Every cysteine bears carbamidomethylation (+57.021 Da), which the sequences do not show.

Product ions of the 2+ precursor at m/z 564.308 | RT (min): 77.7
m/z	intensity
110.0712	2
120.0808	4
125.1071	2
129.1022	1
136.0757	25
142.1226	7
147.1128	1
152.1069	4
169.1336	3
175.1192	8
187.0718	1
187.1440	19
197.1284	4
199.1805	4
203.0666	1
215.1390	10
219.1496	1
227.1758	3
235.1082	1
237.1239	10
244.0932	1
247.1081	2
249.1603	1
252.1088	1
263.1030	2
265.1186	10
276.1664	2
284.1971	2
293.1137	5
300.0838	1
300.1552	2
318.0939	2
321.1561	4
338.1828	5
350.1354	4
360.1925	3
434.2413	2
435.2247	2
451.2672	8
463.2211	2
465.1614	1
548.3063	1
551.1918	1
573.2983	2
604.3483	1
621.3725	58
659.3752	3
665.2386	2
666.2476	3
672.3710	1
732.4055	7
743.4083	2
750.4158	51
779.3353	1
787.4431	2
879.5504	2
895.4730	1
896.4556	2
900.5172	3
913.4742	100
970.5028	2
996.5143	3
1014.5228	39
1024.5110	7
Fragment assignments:
136.0757 imm(Y)
175.1192 y1
187.0718 internal EG
187.1440 a2
197.1284 b2-H2O
199.1805 internal LL-CO
215.1390 b2
227.1758 internal LL
237.1239 internal TY-CO
247.1081 internal TY-H2O
265.1186 internal TY
284.1971 internal GLL
293.1137 internal YE
300.1552 internal EGL
321.1561 y2-NH3
338.1828 y2
350.1354 internal YEG
360.1925 b3-H2O
434.2413 y3-NH3
451.2672 y3
463.2211 internal YEGL
604.3483 y5-NH3
621.3725 y5
732.4055 y6-H2O
750.4158 y6
895.4730 y7-H2O
896.4556 y7-NH3
913.4742 y7
996.5143 y8-H2O
1014.5228 y8
Match: LTYEGLLYR, 99%
Molecular formula: C53H82N12O15 | Theoretical neutral mass: 1126.6023 Da | Protein match: VWFA domain-containing protein (g.33904, A0A1B6GTQ8) | Position in protein: 127-135 | Residues whose order the peaks leave open: G5-L6

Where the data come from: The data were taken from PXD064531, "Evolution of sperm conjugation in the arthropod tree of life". Sample conditions: organism: Cuerna striata; material: spermatostyles (pooled from several males); extract: SDS-PAGE gel slice, in-gel tryptic digest; fraction: gel slice 2. For digestion, trypsin was used. The instrument used was Orbitrap Fusion Lumos.